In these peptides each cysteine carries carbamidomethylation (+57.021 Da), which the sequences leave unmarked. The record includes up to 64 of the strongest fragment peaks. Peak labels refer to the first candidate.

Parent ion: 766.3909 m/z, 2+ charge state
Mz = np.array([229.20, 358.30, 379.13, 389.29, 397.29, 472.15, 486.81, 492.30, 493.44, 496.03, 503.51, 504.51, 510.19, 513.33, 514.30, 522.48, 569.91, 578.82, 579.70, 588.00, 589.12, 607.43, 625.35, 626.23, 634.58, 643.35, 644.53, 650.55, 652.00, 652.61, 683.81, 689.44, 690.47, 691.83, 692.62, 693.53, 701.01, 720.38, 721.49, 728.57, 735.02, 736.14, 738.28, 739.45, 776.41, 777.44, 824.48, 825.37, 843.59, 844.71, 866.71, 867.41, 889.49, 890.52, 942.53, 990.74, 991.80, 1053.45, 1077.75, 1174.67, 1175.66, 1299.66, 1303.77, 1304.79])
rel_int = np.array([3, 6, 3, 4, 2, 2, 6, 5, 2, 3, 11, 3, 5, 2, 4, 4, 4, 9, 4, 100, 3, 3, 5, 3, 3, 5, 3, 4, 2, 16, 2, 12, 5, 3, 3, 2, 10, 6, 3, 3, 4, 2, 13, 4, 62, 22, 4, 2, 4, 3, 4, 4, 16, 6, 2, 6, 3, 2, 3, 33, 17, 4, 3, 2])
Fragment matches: 389.29 is y3+ +RTL; 503.51 is y4+ +N; 689.44 is y5+ +W; 776.41 is y6+ +S; 889.49 is y7+ +I; 990.74 is y8+ +T; 1077.75 is y9+ +S; 1174.67 is y10+ +P; 588.00 is y10++; 1303.77 is y11+ +E; 652.61 is y11++; 229.20 is b2+ +DI; 358.30 is b3+ +E; 643.35 is b6+ +PST; 843.59 is b8+ +IS; 1299.66 is b11+ +WNR; 701.01 is b12++ +T; 578.82 is y10-H2O++; 625.35 is b6-H2O+; 738.28 is b7-H2O+; 514.30 is a5+; 504.51 is y4+ 13C; 644.53 is b6+ 13C; 690.47 is y5+ 13C; 739.45 is b7-H2O+ 13C; 777.44 is y6+ 13C; 890.52 is y7+ 13C; 991.80 is y8+ 13C; 1175.66 is y10+ 13C; 1304.79 is y11+ 13C
Suggested sequence: DIEPSTISWNRTL - very high
Mods: none | Formula: C67H106N18O23 | Mass error: -0.4 ppm | Intensity explained: 78% | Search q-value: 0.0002 | Protein: C-1-tetrahydrofolate synthase, cytoplasmic (SPBC839.16, Q8WZJ7) | Order taken from the database: D1-I2

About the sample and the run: This one is from Schizosaccharomyces pombe OY26. Experimental condition: strain: oy26; material: whole cell lysate; extract: in-gel digest with AspN. Proteins were digested with Asp-N. MS2 spectra: CID, acquired on LTQ Orbitrap Elite. Expect fragment mass errors of up to 0.5 m/z.